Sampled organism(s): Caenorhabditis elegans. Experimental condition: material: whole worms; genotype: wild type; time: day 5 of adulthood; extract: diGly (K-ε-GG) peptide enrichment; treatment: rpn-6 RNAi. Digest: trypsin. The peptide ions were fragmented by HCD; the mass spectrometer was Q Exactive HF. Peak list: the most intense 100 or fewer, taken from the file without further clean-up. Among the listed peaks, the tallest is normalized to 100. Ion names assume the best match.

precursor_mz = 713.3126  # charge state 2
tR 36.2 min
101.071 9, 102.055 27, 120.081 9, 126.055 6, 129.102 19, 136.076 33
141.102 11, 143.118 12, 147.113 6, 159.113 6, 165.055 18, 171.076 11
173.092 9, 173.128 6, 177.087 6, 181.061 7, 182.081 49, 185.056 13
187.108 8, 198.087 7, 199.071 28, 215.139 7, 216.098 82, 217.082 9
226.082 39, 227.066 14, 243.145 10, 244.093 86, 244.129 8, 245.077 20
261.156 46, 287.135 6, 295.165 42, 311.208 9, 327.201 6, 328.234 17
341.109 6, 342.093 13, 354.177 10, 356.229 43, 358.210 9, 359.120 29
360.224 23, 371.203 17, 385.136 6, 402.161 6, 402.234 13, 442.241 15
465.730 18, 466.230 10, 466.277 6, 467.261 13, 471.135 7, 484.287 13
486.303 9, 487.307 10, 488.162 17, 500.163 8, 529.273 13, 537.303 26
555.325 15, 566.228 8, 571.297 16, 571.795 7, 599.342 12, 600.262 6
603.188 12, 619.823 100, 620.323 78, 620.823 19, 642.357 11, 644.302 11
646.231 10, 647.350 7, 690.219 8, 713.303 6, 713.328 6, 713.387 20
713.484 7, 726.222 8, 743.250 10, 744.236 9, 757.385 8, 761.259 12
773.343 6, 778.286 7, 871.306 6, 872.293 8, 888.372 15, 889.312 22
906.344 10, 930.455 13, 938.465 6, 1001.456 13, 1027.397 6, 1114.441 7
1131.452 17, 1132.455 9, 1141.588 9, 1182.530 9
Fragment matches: 182.081 y1 +Y, 295.165 y2 +L, 537.303 y3 +K[+114.0429], 938.465 y7, 1182.530 y9 +DE, 244.093 b2 +NE, 359.120 b3 +D, 488.162 b4 +E, 603.188 b5 +D, 690.219 b6 +S, 761.259 b7 +A, 889.312 b8 +Q, 1131.452 b9 +K[+114.0429], 566.228 b9(2+), 647.350 y4-18, 226.082 b2-18, 227.066 b2-17, 341.109 b3-18, 342.093 b3-17, 471.135 b4-17, 743.250 b7-18, 744.236 b7-17, 871.306 b8-18, 872.293 b8-17, 1114.441 b9-17, 216.098 a2, 287.135 int SAQ, 402.161 int DSAQ, 442.241 int AQK[+114.0429], 484.287 int QK[+114.0429]L, 529.273 int SAQK[+114.0429], 555.325 int AQK[+114.0429]L, 101.071 imm Q, 102.055 imm E, 136.076 imm Y, 1132.455 b9 13C
Assignment: NEDEDSAQK[+114.0429]LY
Confidence in the match: near certain
Alternative assignments: -
Modified residues: a diglycine remnant of ubiquitin on K9
Elemental formula: C58H88N16O26
Calculated mass: 1424.6056 Da
Precursor error: +3.6 ppm
Share of listed intensity explained: 43%
Bonds covered: 9 of 10
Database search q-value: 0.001
Organism: Caenorhabditis elegans
Residues whose order the peaks leave open: N1-E2